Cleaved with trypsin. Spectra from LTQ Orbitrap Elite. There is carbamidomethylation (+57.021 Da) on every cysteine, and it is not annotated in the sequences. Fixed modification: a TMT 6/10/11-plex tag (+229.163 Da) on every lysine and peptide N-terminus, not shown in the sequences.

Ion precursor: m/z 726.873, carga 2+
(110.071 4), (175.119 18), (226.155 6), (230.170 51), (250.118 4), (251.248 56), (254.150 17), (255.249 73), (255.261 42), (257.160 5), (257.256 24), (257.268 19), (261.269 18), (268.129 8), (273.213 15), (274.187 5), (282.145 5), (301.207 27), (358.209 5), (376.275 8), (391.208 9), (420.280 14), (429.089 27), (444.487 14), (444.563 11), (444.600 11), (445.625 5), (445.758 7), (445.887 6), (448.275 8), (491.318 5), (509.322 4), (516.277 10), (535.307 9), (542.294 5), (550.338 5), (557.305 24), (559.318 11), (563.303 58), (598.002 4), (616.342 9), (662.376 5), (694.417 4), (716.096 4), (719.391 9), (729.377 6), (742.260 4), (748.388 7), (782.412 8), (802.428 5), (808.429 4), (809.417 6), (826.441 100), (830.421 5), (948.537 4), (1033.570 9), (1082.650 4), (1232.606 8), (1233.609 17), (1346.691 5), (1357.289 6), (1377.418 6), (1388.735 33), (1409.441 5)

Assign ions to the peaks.
y1 +R 175.119; y2 +V 274.187; y5 +PST 559.318; b1 +A 301.207; b2 +F 448.275; b3 +D 563.303; y2-17 257.160; y3-17 358.209; y5-17 542.294; y8-64 826.441; b5-18 729.377; b6-64 830.421; a1 273.213; a2 420.280; a3 535.307; cleaved tag 230.170

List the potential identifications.
AFDPSM[Oxidation]PSTVR
Confidence in the match: firm